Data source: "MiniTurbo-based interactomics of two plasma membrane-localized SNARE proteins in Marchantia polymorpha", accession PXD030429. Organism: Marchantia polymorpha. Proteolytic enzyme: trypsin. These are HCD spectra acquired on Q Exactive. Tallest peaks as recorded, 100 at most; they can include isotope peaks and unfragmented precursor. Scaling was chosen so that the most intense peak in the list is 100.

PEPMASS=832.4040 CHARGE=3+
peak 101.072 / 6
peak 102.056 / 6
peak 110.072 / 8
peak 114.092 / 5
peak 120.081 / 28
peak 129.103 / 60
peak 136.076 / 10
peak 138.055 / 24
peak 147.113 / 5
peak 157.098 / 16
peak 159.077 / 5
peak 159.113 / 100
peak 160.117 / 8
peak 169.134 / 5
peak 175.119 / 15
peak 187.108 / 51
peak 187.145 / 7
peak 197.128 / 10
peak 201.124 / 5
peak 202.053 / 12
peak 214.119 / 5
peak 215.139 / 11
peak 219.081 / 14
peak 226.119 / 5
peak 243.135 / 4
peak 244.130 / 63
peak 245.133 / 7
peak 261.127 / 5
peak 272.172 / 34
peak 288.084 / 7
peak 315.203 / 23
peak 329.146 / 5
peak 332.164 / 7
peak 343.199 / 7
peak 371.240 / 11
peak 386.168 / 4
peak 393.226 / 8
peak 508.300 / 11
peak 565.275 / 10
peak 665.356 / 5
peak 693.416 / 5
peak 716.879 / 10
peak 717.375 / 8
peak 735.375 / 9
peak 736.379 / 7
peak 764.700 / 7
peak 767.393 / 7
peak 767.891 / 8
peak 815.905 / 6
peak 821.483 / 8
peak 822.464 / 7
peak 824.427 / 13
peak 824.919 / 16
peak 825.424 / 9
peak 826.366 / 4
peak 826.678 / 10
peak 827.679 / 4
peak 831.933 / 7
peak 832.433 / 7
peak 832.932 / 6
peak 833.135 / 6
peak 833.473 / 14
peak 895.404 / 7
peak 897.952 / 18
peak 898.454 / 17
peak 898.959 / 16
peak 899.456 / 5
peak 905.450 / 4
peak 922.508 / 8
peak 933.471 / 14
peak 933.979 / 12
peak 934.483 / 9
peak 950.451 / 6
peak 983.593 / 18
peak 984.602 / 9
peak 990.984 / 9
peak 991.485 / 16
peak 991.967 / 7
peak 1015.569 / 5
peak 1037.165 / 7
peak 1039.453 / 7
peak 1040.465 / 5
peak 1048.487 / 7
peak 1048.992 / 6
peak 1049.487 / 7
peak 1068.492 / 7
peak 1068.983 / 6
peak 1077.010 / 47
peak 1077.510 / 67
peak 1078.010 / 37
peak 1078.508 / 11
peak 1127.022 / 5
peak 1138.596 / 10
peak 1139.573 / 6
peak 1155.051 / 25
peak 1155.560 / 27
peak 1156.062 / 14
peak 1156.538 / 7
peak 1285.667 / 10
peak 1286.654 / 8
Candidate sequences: {"SVGVGDDAFNTFFSETGAGKHVPR": "99%"}
Modified residues: none
Chemical formula: C110H163N31O36
Share of listed intensity explained: 68%
Bond coverage: 15 of 23
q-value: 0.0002
Residues whose order the peaks leave open: S1-V2, G5-D6, F9-N10, T11-F12, S14-T16, G17-A18, G19-K20
Fragment matches:
175.119 → y1
272.172 → y2
371.240 → y3
508.300 → y4
693.416 → y6
821.483 → y8
1138.596 → y11
1285.667 → y12
767.393 → y14++
897.952 → y16++
933.471 → y17++
990.984 → y18++
1077.010 → y20++
1155.051 → y22++
187.108 → b2
244.130 → b3
343.199 → b4
815.905 → y15-NH3++
1068.492 → y20-NH3++
226.119 → b3-H2O
159.113 → a2
315.203 → a4
129.103 → int VG-CO
157.098 → int VG
159.077 → int TG
169.134 → int VP-CO
197.128 → int VP
214.119 → int GVG
288.084 → int GDD
329.146 → int GVGD
102.056 → immonium E
110.072 → immonium H
120.081 → immonium F
160.117 → a2 13C
245.133 → b3 13C
767.891 → y14++ 13C
898.454 → y16++ 13C
898.959 → y16++ 13C2
899.456 → y16++ 13C3
933.979 → y17++ 13C
934.483 → y17++ 13C2
991.485 → y18++ 13C
1077.510 → y20++ 13C
1078.010 → y20++ 13C2
1078.508 → y20++ 13C3
1155.560 → y22++ 13C
1156.062 → y22++ 13C2